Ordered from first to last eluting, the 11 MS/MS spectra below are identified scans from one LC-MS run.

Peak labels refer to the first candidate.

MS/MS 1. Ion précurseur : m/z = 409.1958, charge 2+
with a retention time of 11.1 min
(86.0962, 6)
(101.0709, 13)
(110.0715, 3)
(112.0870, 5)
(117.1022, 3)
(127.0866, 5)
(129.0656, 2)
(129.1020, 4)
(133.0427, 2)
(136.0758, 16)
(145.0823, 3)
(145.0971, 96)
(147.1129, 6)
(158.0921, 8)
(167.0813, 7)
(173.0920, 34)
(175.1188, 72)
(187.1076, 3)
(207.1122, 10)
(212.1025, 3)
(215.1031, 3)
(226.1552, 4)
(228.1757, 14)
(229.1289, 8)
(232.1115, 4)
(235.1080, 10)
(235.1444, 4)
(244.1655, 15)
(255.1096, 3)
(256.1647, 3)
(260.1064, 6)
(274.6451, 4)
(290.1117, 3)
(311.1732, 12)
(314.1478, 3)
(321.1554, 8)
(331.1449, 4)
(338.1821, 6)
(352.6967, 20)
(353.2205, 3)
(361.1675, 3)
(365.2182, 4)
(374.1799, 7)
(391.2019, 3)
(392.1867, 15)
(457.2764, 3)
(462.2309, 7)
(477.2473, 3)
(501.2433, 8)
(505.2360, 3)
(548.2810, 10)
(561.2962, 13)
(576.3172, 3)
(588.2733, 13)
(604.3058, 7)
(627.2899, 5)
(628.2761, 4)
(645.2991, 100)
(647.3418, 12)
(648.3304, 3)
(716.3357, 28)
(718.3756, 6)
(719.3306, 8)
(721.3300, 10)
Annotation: internal AG-CO 101.0709, R-NH3 immonium 112.0870, internal AG 129.0656, Y immonium 136.0758, a2 145.0971, y1-NH3 158.0921, b2 173.0920, y1 175.1188, b3-H2O 212.1025, y5-H2O++ 314.1478, y2-NH3 321.1554, y2 338.1821, y3 501.2433, y4 588.2733, y5-H2O 627.2899, y5-NH3 628.2761, y5 645.2991, y6 716.3357
Putative peptide: TAGSYYR
Chance of being right: 99%
Lower-ranked matches: none found

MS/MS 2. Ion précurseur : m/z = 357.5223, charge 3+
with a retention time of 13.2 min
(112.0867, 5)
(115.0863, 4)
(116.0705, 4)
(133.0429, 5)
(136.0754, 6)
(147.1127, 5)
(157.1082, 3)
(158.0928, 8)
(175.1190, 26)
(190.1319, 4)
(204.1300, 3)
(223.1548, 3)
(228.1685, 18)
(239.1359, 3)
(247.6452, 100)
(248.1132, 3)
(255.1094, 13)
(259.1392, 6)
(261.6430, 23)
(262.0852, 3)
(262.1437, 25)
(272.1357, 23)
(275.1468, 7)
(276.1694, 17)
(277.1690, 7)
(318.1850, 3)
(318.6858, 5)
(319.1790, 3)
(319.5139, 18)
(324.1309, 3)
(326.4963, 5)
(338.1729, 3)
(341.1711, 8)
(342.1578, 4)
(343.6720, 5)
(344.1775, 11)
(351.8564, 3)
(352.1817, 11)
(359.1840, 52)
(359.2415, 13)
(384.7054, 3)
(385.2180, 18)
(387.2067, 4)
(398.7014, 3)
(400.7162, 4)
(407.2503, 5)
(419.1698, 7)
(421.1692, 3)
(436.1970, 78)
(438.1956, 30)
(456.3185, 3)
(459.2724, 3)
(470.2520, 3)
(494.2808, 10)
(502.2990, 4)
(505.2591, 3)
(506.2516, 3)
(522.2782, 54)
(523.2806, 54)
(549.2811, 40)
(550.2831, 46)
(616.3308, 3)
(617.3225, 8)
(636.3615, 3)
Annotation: R-NH3 immonium 112.0867, C(cam) immonium 133.0429, y1-H2O 157.1082, y1-NH3 158.0928, y1 175.1190, b2-NH3 255.1094, y2-NH3 259.1392, b4++ 261.6430, b2 272.1357, y4++ 275.1468, y2 276.1694, b5++ 318.1850, y7+++ 319.1790, y5++ 343.6720, b3 385.2180, internal RLH 407.2503, y3-NH3 419.1698, y3 436.1970, a4 494.2808, b4 522.2782, y4 549.2811
Putative peptide: DRLHLC[+57.0215]TR
Chance of being right: 99%
Lower-ranked matches: none found

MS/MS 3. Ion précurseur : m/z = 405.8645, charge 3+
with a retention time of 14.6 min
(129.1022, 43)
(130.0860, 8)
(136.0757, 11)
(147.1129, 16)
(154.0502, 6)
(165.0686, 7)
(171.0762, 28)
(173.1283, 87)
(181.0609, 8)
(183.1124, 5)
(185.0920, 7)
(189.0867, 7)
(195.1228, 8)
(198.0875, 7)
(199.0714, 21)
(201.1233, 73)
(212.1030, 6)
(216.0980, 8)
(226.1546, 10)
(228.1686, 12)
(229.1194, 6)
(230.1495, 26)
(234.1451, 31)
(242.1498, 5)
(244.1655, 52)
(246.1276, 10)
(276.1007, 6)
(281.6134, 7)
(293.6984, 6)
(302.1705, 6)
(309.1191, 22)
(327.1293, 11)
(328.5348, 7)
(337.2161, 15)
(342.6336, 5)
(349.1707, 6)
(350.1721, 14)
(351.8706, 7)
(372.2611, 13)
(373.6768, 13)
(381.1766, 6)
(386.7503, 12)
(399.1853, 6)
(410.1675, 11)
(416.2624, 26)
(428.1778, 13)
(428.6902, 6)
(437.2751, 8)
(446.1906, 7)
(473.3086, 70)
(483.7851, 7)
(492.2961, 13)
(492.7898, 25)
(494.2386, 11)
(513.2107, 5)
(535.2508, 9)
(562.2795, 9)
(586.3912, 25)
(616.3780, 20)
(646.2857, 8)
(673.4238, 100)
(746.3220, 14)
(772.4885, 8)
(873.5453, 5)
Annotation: y1-H2O 129.1022, y1-NH3 130.0860, y1 147.1129, a2 201.1233, b2 229.1194, y2 234.1451, y7-H2O++ 428.6902, y8++ 494.2386, y6 746.3220
Putative peptide: DILQNC[+57.0215]HTSK
Chance of being right: 90%
Lower-ranked matches: none found
Likely interfering peptide: ESQTVSITKPK, charge 3, m/z 406.56; its peaks: y2 244.1655, y3 372.2611, b4 446.1906, y4 473.3086, y5 586.3912, y6 673.4238, y7 772.4885, y8 873.5453

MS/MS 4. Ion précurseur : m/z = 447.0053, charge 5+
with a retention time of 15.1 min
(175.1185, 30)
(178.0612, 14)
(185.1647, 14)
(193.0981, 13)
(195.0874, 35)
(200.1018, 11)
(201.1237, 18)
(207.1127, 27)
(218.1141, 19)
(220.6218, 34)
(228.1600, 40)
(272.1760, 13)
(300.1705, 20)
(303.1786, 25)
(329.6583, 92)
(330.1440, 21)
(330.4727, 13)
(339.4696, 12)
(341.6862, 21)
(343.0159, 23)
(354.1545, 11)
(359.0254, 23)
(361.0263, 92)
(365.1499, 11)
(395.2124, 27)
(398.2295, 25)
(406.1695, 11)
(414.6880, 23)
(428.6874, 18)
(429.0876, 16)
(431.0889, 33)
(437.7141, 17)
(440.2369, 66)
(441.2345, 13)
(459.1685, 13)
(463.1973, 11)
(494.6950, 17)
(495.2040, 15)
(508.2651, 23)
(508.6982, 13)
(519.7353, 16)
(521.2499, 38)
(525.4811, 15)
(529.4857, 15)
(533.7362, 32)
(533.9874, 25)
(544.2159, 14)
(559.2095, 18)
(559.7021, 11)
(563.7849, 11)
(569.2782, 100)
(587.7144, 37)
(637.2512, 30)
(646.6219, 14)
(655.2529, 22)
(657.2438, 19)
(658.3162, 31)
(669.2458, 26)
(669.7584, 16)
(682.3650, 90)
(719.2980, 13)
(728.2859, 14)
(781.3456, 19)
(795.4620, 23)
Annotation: y1 175.1185, y3++ 220.6218, y2 303.1786, b8+++ 339.4696, y5++ 341.6862, y6++ 398.2295, b10+++ 406.1695, b7++ 428.6874, y3 440.2369, y8++ 508.2651, b8++ 508.6982, b9++ 544.2159, y9-H2O++ 563.7849, y4 569.2782, b11++ 637.2512, y15+++ 646.6219, y5 682.3650, b6 719.2980, y6 795.4620
Putative peptide: VGHHQC[+57.0215]HC[+57.0215]AEGYILEHQR
Chance of being right: 99%
Lower-ranked matches: none found

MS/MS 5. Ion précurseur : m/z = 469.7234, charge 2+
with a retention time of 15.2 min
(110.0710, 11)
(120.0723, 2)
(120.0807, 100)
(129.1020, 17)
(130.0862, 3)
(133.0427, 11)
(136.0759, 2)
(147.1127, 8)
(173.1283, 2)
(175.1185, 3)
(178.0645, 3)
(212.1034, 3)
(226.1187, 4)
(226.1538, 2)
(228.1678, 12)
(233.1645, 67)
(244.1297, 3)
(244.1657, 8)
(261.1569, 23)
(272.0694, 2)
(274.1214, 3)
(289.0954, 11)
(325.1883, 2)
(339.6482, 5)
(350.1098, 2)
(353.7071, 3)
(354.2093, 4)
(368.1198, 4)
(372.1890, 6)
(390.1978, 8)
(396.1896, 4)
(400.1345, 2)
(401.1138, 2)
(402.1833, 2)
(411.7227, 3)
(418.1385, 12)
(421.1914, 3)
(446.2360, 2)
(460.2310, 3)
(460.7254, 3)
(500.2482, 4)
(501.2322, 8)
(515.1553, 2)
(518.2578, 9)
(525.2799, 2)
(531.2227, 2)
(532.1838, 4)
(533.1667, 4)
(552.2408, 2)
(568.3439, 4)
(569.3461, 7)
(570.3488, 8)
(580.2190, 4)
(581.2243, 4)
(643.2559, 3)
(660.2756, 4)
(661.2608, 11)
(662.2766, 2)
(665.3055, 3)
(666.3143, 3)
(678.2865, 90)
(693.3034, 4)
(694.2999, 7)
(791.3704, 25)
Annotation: F immonium 120.0807, y1-H2O 129.1020, y1-NH3 130.0862, C(cam) immonium 133.0427, y1 147.1127, a2 233.1645, y2-NH3 244.1297, b2 261.1569, internal LC[+57.0215] 274.1214, internal C[+57.0215]Q 289.0954, y5++ 339.6482, y3-H2O 372.1890, y3 390.1978, y6++ 396.1896, internal LC[+57.0215]Q 402.1833, internal C[+57.0215]QE 418.1385, b3 421.1914, parent-H2O++ 460.7254, y4-H2O 500.2482, y4-NH3 501.2322, y4 518.2578, internal LC[+57.0215]QE 531.2227, internal C[+57.0215]QEN 532.1838, b5-H2O 660.2756, b5-NH3 661.2608, b5 678.2865, y6 791.3704
Putative peptide: FLC[+57.0215]QENK
Chance of being right: 99%
Lower-ranked matches: none found

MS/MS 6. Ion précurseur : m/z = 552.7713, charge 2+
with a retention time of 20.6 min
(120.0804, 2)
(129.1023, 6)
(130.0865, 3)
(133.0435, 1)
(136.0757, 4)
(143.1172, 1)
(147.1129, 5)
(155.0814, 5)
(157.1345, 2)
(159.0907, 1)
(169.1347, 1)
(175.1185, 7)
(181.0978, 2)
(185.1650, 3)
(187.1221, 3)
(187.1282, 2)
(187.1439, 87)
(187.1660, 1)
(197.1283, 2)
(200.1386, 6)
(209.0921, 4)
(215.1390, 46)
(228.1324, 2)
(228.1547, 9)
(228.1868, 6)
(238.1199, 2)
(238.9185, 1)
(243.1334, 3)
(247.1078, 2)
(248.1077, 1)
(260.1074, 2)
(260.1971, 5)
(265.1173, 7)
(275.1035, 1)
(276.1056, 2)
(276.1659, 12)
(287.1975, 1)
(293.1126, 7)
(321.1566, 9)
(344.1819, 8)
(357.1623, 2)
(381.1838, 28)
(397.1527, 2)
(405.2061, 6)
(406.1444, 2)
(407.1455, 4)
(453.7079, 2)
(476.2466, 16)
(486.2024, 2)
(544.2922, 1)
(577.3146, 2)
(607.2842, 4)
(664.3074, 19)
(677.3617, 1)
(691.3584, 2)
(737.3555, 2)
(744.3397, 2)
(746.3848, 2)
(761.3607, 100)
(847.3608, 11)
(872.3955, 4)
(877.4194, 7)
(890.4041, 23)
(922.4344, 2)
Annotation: internal PG 155.0814, y1 175.1185, a2 187.1439, b2-H2O 197.1283, b2 215.1390, internal LE 243.1334, internal GMA 260.1074, y2 276.1659, b3 344.1819, y7++ 381.1838, y3 405.2061, y4 476.2466, internal PGMAE 486.2024, y5 607.2842, y6 664.3074, y7-NH3 744.3397, y7 761.3607, y8-H2O 872.3955, y8 890.4041
Putative peptide: TLEPGMAETR
Chance of being right: 99%
Lower-ranked matches: none found

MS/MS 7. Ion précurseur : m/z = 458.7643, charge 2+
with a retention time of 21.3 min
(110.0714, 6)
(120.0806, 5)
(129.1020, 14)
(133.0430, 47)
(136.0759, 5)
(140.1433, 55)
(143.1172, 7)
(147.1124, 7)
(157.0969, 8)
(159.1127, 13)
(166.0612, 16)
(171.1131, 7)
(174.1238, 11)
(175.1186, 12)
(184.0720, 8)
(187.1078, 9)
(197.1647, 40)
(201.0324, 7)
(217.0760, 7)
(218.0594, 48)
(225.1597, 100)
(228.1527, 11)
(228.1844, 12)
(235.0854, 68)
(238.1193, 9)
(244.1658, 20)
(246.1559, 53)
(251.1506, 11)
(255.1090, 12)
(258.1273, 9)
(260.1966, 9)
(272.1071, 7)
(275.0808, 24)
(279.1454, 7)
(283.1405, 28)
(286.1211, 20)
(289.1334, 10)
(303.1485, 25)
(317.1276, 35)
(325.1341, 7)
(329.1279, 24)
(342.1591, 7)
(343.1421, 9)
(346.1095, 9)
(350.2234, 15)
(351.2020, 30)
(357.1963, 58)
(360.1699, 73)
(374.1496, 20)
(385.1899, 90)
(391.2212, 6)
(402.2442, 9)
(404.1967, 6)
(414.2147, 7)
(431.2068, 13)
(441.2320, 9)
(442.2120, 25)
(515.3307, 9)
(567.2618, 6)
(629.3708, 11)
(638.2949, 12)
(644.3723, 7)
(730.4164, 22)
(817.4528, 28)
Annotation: a2 159.1127, y1 175.1186, b2 187.1078, y6-NH3++ 357.1963, y3 402.2442, y4 515.3307, y5 629.3708, y6 730.4164, y7 817.4528
Putative peptide: VSTNLNLR
Chance of being right: 90%
Lower-ranked matches: none found

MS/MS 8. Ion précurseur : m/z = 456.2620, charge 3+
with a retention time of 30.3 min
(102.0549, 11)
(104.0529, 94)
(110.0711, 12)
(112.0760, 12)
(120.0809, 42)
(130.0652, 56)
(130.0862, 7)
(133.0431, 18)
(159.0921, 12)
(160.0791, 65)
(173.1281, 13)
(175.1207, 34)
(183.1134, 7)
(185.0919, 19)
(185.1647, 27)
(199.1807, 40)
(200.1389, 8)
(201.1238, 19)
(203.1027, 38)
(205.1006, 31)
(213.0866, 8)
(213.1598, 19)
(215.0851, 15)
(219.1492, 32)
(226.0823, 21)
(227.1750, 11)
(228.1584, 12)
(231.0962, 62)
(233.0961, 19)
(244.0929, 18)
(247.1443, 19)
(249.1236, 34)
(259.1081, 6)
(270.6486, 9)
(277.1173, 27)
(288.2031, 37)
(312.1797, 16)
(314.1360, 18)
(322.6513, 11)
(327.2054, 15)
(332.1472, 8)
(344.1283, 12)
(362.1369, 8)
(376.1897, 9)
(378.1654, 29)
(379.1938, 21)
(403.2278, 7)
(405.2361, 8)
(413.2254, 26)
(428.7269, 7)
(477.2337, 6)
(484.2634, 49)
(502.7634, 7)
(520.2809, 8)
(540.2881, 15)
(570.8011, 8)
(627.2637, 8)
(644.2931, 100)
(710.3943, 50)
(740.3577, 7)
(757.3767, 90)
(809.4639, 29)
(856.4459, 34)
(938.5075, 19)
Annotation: E immonium 102.0549, H immonium 110.0711, y1 175.1207, a2 199.1807, b2 227.1750, y4++ 270.6486, y2 288.2031, y3 403.2278, y7++ 405.2361, y9++ 520.2809, y4 540.2881, y10++ 570.8011, y6 710.3943, y7 809.4639, y8 938.5075
Putative peptide: ILTTEVGLHDLR
Chance of being right: 99%
Lower-ranked matches: none found
Likely interfering peptide: MTEFVLC[+57.0215]ATHR, charge 3, m/z 455.55; its peaks: b2 233.0961, y2 312.1797, b3 362.1369, y3 413.2254, y4 484.2634, y5 644.2931, y6 757.3767, y7 856.4459

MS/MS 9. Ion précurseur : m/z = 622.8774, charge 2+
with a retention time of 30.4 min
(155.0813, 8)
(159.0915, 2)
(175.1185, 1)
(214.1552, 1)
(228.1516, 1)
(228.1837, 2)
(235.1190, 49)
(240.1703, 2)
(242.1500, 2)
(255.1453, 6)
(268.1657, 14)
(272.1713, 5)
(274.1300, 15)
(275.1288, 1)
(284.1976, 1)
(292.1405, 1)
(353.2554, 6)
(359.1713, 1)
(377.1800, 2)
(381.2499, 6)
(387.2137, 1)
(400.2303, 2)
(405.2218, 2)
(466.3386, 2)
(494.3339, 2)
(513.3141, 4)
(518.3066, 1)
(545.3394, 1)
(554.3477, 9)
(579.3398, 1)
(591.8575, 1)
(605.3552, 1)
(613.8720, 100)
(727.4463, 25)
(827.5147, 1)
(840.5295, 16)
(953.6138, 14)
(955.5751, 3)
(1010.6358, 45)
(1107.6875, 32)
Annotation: internal PG 155.0813, y1 175.1185, internal LQ-CO 214.1552, b2 235.1190, internal LQ 242.1500, y2-NH3 255.1453, internal PGL 268.1657, y2 272.1713, b3-H2O 274.1300, internal GLI 284.1976, b3 292.1405, internal PGLI 381.2499, b4-H2O 387.2137, y3 400.2303, b4 405.2218, internal PGLIL 494.3339, y4 513.3141, b5 518.3066, y10-H2O++ 545.3394, y10++ 554.3477, parent-H2O++ 613.8720, y6 727.4463, b8-H2O 827.5147, y7 840.5295, y8 953.6138, b9-H2O 955.5751, y9 1010.6358, y10 1107.6875
Putative peptide: HPGLILTLQPR
Chance of being right: 99%
Lower-ranked matches: none found

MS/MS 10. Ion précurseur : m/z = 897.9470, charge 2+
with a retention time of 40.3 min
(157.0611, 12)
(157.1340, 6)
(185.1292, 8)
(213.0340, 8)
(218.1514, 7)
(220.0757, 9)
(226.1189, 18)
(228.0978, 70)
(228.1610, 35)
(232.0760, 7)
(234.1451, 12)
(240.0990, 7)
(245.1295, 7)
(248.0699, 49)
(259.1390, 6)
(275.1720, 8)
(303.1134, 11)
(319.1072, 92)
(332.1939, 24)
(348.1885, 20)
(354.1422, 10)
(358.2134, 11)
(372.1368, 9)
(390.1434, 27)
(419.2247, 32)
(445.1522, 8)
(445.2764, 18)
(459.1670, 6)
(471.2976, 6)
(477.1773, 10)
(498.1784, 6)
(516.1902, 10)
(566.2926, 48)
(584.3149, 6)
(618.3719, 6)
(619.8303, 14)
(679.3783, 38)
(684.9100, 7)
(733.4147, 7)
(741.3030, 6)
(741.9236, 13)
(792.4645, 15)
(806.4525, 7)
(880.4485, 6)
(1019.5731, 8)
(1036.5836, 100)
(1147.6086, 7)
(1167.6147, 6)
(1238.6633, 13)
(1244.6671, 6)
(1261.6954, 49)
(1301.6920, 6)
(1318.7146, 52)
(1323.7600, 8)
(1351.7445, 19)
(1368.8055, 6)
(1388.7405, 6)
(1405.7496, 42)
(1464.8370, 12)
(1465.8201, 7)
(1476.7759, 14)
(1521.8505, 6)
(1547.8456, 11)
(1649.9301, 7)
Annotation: a2 220.0757, internal PQ 226.1189, internal C[+57.0215]A 232.0760, y2 234.1451, internal PF 245.1295, b2 248.0699, internal C[+57.0215]AA 303.1134, b3 319.1072, y3 348.1885, internal PFL 358.2134, b4-H2O 372.1368, b4 390.1434, y4 419.2247, b5-H2O 459.1670, internal PFLL 471.2976, b5 477.1773, b6-H2O 516.1902, y5 566.2926, y6 679.3783, b8-H2O 741.3030, y7 792.4645, y9 1036.5836, y10-NH3 1147.6086, y11-NH3 1244.6671, y11 1261.6954, y12-NH3 1301.6920, y12 1318.7146, y13 1405.7496, y14 1476.7759
Putative peptide: SC[+57.0215]AASGPQPFLLFANSK
Chance of being right: 99%
Lower-ranked matches: none found

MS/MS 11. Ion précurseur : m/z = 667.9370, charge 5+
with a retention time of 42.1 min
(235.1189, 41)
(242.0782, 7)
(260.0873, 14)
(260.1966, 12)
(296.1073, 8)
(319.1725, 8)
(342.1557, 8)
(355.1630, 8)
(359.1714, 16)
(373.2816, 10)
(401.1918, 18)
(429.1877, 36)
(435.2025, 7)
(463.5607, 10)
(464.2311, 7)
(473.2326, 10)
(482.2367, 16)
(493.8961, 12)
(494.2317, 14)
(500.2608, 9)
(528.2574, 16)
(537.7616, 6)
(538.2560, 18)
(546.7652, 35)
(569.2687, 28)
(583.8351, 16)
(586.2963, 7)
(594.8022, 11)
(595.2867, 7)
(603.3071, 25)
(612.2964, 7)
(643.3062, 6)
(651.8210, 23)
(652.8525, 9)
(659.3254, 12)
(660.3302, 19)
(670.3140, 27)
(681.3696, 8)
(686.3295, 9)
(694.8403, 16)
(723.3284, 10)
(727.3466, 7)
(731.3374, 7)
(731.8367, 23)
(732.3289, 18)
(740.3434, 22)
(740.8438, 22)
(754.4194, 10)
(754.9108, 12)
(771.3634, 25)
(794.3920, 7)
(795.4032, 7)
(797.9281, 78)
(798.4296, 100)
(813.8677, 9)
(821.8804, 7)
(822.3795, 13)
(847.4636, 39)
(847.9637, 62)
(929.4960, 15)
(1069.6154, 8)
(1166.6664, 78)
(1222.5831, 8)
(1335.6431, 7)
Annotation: b2 235.1189, y2 260.1966, internal GFH 342.1557, b7-NH3++ 359.1714, y3 373.2816, internal SGFH 429.1877, b4 435.2025, b9-H2O++ 464.2311, b9++ 473.2326, b13+++ 493.8961, b13+++ M+1 494.2317, b10-H2O++ 537.7616, b10-NH3++ 538.2560, b10++ 546.7652, y10++ 583.8351, internal PNFLN 586.2963, b11++ 603.3071, b12-NH3++ 651.8210, b12++ 660.3302, b13-H2O++ 731.3374, b13-NH3++ 731.8367, b13++ 740.3434, b13++ M+1 740.8438, y13++ 754.4194, y14++ 797.9281, y14++ M+1 798.4296, b14++ 821.8804, b14++ M+1 822.3795, y15++ 847.4636, y15++ M+1 847.9637, y9 1069.6154, y10 1166.6664
Putative peptide: HPAENGKPNFLNC[+57.0215]YVSGFHPPEIEIDLLK
Chance of being right: 99%
Lower-ranked matches: none found

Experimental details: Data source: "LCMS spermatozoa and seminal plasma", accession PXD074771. Biological source: Equus caballus. Protease: trypsin. Run on Q Exactive HF, fragmented with HCD.